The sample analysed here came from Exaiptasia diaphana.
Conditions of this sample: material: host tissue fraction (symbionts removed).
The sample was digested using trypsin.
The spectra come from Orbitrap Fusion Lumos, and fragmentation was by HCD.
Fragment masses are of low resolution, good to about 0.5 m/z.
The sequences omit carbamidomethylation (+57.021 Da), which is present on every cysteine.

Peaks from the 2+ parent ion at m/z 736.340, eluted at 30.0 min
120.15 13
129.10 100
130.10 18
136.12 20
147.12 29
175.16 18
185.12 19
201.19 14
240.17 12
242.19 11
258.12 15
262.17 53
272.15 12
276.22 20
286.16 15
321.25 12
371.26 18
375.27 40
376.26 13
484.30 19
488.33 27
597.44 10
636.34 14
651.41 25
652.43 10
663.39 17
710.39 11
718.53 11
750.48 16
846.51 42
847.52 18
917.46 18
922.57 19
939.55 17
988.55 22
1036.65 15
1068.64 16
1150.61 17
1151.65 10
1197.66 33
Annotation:
- 262.17: y2 +DK
- 375.27: y3 +I
- 488.33: y4 +I
- 651.41: y5 +Y
- 750.48: y6 +V
- 922.57: y8 +GD
- 1036.65: y9 +N
- 1150.61: y10 +N
- 175.16: b2 +SS
- 129.10: y1-H2O
- 147.12: y1 or a2
- 136.12: imm. Y
- 376.26: y3 iso1
- 652.43: y5 iso1
- 1151.65: y10 iso1
Best hit: SSM(ox)NNGDVYIIDK
Estimated probability: 0.99
Modifications: oxidation on M3
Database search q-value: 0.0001
Organism: Exaiptasia diaphana
Residues the ladder does not order: G6-D7, D12-K13